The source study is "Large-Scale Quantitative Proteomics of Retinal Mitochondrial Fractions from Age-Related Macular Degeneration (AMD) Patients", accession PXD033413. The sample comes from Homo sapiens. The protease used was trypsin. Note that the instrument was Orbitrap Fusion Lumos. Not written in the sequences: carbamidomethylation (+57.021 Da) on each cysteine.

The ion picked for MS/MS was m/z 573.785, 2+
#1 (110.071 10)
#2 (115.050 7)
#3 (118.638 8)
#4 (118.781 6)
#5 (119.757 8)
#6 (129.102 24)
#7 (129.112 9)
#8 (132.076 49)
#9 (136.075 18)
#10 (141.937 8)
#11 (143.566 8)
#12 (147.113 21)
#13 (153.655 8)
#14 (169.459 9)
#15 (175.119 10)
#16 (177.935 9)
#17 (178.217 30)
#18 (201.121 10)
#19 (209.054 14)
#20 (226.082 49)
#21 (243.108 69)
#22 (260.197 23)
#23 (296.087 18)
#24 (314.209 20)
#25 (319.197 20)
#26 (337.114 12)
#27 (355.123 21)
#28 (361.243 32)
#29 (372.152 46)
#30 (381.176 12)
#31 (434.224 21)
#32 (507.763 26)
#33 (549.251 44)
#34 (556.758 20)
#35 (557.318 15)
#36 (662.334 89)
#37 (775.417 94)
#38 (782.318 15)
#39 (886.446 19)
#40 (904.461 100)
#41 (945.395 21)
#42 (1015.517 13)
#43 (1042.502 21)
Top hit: NQEILDDTAK [confident, 99%]
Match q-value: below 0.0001; Source protein: Transport and Golgi organization protein 1 homolog (MIA3, Q5JRA6); Residues: 1275-1284; Precursor neutral mass: 1145.555 Da; Order not shown by the fragments: N1-Q2, T8-A9
Assigned peaks:
* 904.461 = y8
* 775.417 = y7
* 662.334 = y6
* 243.108 = b2
* 226.082 = b2-NH3
* 372.152 = b3
* 549.251 = y5
* 507.763 = y9-H2O++
* 129.102 = y1-H2O
* 355.123 = b3-NH3
* 434.224 = y4
* 147.113 = y1
* 319.197 = y3
* 886.446 = y8-H2O
* 201.121 = y2-NH3